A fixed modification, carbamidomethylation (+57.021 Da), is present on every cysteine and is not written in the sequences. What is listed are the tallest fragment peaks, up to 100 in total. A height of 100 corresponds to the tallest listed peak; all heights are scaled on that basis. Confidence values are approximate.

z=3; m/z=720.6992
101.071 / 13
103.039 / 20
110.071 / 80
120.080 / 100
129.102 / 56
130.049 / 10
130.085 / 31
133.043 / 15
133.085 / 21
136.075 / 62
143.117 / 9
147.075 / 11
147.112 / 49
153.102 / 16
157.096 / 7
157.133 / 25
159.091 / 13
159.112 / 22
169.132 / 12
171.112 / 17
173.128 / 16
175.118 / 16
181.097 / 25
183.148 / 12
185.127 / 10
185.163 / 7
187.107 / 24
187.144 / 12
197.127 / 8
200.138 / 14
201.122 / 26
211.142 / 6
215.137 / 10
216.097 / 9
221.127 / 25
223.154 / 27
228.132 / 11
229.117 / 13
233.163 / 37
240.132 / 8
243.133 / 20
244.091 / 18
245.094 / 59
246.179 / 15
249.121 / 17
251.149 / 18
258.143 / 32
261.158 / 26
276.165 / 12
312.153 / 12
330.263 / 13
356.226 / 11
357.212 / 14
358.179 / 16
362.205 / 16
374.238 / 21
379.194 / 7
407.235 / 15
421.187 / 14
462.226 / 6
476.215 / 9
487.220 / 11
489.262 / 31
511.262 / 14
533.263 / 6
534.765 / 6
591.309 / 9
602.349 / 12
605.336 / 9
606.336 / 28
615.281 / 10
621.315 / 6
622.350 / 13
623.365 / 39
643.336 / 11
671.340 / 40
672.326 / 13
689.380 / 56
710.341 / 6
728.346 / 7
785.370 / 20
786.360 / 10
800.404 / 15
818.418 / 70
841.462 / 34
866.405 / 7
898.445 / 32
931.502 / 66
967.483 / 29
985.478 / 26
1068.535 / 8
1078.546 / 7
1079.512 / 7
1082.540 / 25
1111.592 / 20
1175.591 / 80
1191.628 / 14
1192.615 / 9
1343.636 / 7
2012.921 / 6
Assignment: IFCLHGGLSPM[Oxidation]IESIDQVK, 0.99
Formula: C95H154N24O29S2 | Bonds covered: 16 of 18 | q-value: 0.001 | Precursor neutral mass: 2159.076 Da
Identified fragments:
101.071 → immonium Q
110.071 → immonium H
120.080 → immonium F
129.102 → y1-H2O+
130.085 → y1-NH3+
133.043 → immonium C(cam)
143.117 → internal GL-CO
147.112 → y1+
171.112 → internal GL
173.128 → internal LS-CO
200.138 → internal QV-CO
201.122 → internal LS
215.137 → internal IE-CO
216.097 → internal DQ-CO
223.154 → internal LH-CO
228.132 → internal QV
229.117 → internal ID
233.163 → a2+
240.132 → internal GLS-H2O
243.133 → internal IE
244.091 → internal DQ
245.094 → internal PM[Oxidation]
246.179 → y2+
251.149 → internal LH
258.143 → internal GLS
261.158 → b2+
356.226 → y3-H2O+
357.212 → y3-NH3+
358.179 → internal PM[Oxidation]I
374.238 → y3+
421.187 → b3+
487.220 → internal PM[Oxidation]IE
489.262 → y4+
602.349 → y5+
615.281 → b11++
643.336 → a5+
671.340 → b5+
689.380 → y6+
710.341 → b6-H2O+
728.346 → b6+
785.370 → b7+
800.404 → y7-H2O+
818.418 → y7+
898.445 → b8+
931.502 → y8+
967.483 → b9-H2O+
985.478 → b9+
1078.546 → y9+
1082.540 → b10+
1111.592 → y10-CH4SO+
1175.591 → y10+

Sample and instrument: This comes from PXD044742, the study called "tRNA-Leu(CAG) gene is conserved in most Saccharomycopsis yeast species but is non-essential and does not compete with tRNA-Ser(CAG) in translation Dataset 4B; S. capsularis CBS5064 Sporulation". Organism of origin: Saccharomycopsis capsularis. Experimental condition: strain: CBS 5064; material: cells; treatment: sporulation conditions; medium: YM agar; time: 24 days at 25 °C. Peptides were produced with trypsin as the protease. Data acquired on Q Exactive. Multiply charged fragments may be listed at their singly charged m/z, since the data were charge-deconvoluted.